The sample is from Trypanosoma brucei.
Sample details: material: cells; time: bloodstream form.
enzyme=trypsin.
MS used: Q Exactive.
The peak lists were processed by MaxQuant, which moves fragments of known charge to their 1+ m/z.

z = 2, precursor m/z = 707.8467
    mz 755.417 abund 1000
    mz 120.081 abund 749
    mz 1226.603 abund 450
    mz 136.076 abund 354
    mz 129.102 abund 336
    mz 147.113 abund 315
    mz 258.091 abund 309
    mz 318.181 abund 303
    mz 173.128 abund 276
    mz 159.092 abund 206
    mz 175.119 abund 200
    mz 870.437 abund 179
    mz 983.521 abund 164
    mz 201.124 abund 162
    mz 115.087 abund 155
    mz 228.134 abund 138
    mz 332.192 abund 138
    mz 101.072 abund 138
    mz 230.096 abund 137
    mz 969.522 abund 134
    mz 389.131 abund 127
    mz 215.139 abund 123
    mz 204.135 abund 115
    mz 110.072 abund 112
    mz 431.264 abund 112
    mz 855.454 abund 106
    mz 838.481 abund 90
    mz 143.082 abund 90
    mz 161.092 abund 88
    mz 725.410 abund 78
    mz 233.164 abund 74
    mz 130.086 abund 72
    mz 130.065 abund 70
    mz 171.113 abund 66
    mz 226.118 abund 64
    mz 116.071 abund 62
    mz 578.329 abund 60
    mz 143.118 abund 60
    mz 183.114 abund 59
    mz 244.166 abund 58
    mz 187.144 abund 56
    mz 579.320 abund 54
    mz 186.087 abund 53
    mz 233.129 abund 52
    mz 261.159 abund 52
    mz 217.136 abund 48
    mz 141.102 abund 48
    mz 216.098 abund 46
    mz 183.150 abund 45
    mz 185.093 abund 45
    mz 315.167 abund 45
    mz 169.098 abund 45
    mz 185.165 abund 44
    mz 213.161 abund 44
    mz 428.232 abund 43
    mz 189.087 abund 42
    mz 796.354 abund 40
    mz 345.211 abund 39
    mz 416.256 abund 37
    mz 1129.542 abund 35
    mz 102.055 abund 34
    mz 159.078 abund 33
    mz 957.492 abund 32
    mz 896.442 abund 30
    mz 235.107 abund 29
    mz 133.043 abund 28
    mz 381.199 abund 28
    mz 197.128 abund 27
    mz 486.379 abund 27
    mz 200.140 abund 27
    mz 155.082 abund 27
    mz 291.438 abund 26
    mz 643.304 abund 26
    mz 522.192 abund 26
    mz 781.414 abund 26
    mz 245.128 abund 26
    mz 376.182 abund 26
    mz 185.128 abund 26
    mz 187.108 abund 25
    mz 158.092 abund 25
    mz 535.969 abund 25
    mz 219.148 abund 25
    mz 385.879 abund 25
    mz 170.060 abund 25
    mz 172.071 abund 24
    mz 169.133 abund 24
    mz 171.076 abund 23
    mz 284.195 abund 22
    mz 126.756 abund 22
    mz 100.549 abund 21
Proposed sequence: STPC[Carbamidomethyl]MLFFVQGK, 99%
Modifications: carbamidomethylation on C4
Error: +0.3 ppm
Explained intensity: 34%
Cleavages seen: 9 of 11
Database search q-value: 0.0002
Protein match: Thioredoxin-like fold domain-containing protein (Tb04.29M18.310, Q583K4)
Taxon: Trypanosoma brucei
Neutral mass: 1413.679 Da
Peak labels: 101.072 is Q immonium, 120.081 is F immonium, 129.102 is y1-H2O, 130.086 is y1-NH3, 133.043 is C(cam) immonium, 147.113 is y1, 161.092 is a2, 171.076 is b2-H2O, 187.108 is y2-NH3, 189.087 is b2, 204.135 is y2, 315.167 is y3-NH3, 332.192 is y3, 389.131 is internal-PC[Carbamidomethyl]M, 431.264 is y4, 578.329 is y5, 796.354 is internal-PC[Carbamidomethyl]MLFF, 838.481 is y7, 969.522 is y8, 1129.542 is y9, 1226.603 is y10